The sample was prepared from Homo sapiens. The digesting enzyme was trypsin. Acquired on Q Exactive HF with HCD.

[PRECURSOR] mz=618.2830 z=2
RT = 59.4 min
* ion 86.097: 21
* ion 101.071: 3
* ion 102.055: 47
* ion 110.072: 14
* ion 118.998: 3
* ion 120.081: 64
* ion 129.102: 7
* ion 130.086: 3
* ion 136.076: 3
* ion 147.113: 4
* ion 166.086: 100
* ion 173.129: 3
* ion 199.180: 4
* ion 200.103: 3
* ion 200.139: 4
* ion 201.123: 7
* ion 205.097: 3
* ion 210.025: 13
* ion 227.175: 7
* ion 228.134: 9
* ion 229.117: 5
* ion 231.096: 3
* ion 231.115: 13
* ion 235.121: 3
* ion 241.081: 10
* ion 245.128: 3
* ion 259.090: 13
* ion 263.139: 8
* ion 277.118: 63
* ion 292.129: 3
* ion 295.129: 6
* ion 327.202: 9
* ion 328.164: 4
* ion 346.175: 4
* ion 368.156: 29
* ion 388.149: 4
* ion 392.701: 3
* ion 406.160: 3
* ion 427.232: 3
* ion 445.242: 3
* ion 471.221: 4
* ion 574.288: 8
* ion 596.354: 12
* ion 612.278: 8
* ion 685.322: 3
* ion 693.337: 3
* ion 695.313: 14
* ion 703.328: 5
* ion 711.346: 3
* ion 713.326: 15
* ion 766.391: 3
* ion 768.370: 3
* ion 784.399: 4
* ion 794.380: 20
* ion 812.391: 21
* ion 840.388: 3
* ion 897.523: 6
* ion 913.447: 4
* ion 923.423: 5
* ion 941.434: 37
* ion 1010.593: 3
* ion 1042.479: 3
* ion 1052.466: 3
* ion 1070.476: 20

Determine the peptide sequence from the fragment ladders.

The precursor appears at m/z 618.2830 with charge 2+; its neutral mass is 1234.551 Da.

The b ions, taken from the N-terminus, build up from a proton (1.007):
b2 231.096: +230.089 = a gap that could be E + T
b3 368.156: +137.060 = H
b5 612.278: +244.122 = a gap that could be F + P, or L/I + M
b6 713.326: +101.048 = T
b7 812.391: +99.065 = V
b8 941.434: +129.043 = E
b9 1070.476: +129.042 = E
Last b ion to MH+ minus water: 147.07 = F

Sequence with mass gaps: <230.089>H<244.122>TVEEF.

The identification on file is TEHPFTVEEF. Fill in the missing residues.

230.089 = TE (calculated 230.090)
244.122 = PF (calculated 244.121)
Total: 1234.551 Da calculated, 1234.551 Da from the precursor.

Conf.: 99%
Assigned peaks: 166.086 -> y1+, 120.081 -> imm F, 277.118 -> y2-H2O+, 102.055 -> imm E, 941.434 -> b8+, 368.156 -> b3+, 812.391 -> b7+, 794.380 -> b7-H2O+, 1070.476 -> b9+, 713.326 -> b6+, 695.313 -> b6-H2O+, 110.072 -> imm H, 259.090 -> EE internal, 241.081 -> EE-H2O internal, 612.278 -> b5+, 574.288 -> PFTVE internal, 201.123 -> TV internal, 295.129 -> y2+, 229.117 -> VE internal, 923.423 -> b8-H2O+, 703.328 -> PFTVEE internal, 784.399 -> a7+, 328.164 -> PFT-H2O internal, 471.221 -> b8++, 346.175 -> PFT internal, 173.129 -> TV-CO internal, 406.160 -> y3-H2O+, 1052.466 -> b9-H2O+, 245.128 -> PF internal, 231.096 -> b2+, 1042.479 -> a9+, 445.242 -> PFTV internal